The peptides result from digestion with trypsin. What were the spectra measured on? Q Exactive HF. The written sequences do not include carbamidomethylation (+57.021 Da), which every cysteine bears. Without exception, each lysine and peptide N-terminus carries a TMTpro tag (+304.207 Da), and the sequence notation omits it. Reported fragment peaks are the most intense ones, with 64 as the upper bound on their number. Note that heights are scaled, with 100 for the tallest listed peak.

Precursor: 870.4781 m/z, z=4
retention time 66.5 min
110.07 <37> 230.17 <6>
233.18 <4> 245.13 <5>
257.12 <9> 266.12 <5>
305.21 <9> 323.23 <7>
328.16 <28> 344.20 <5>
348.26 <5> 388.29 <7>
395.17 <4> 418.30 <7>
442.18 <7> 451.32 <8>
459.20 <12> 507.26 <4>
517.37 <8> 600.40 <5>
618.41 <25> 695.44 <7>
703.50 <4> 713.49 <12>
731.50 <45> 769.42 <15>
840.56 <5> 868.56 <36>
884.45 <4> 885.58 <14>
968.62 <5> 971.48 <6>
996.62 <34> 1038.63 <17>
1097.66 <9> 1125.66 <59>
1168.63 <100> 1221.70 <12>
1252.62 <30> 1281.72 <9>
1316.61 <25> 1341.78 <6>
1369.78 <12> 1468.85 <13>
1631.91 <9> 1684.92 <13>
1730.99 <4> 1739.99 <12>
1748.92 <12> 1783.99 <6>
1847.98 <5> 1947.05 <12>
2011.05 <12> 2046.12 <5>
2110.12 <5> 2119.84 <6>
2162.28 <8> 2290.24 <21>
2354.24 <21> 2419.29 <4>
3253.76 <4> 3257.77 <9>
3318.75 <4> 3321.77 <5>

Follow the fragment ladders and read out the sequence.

Precursor at m/z 870.4781 and 4+, hence neutral mass 3477.883 Da.

The y-ion series, read from the C-terminus, with a start of 19.018 (water plus a proton):
y1 451.32: +432.30 = K(+304.21)
y(n) 769.42: +318.10 = residues not identified by this step
y(n) 884.45: +115.03 = D
y(n) 971.48: +87.03 = S
y(n) 1316.61: +345.13 = residues not identified by this step
y(n) 1748.92: +432.31 = K(+304.21)
y(n) 1847.98: +99.06 = V
y(n) 2011.05: +163.07 = Y
y(n) 2110.12: +99.07 = V
y(n) 2354.24: +244.12 = possibly F + P, or L/I + M
From the last y ion to the intact peptide (MH+): 1124.65 = residues not identified by this step

We read the b series from the N-terminus, starting from a proton (1.007):
b1 418.30: +417.29 = L/I with the terminal +304.21
b2 517.37: +99.07 = V
b3 618.41: +101.04 = T
b4 731.50: +113.09 = L/I
b5 868.56: +137.06 = H
b6 996.62: +128.06 = Q
b7 1125.66: +129.04 = E
b9 1369.78: +244.12 = possibly F + P, or L/I + M
b10 1468.85: +99.07 = V
b11 1631.91: +163.06 = Y
b12 1730.99: +99.08 = V

Putting the steps together: LVTLHQE{244.12}VYVK{345.13}SD{318.10}K. This is not a full sequence. Mass does not tell L from I, so L stands for either.

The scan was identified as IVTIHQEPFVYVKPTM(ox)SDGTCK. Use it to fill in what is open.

244.12: PF, 244.121 by calculation
345.13: PTM(ox), 345.136 by calculation
318.10: GTC(cam), 318.100 by calculation
The whole peptide comes to 3477.882 Da, against 3477.883 measured.

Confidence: 99%
Matched peaks: 110.07 = imm. H; 245.13 = int PF; 266.12 = int HQ; 305.21 = tag ion; 344.20 = int PFV; 395.17 = int HQE; 418.30 = b1; 451.32 = y1; 507.26 = int PFVY; 517.37 = b2; 600.40 = b3-H2O; 618.41 = b3; 695.44 = int YVK; 703.50 = a4; 713.49 = b4-H2O; 731.50 = b4; 769.42 = y4; 840.56 = a5; 868.56 = b5; 884.45 = y5; 968.62 = a6; 971.48 = y6; 996.62 = b6; 1038.63 = int PFVYVK; 1097.66 = a7; 1125.66 = b7; 1252.62 = y9-CH4SO; 1316.61 = y9; 1341.78 = a9; 1369.78 = b9; 1468.85 = b10; 1631.91 = b11; 1684.92 = y10-CH4SO; 1730.99 = b12; 1748.92 = y10; 1783.99 = y11-CH4SO; 1847.98 = y11; 1947.05 = y12-CH4SO; 2011.05 = y12; 2046.12 = y13-CH4SO; 2110.12 = y13; 2290.24 = y15-CH4SO; 2354.24 = y15; 2419.29 = y16-CH4SO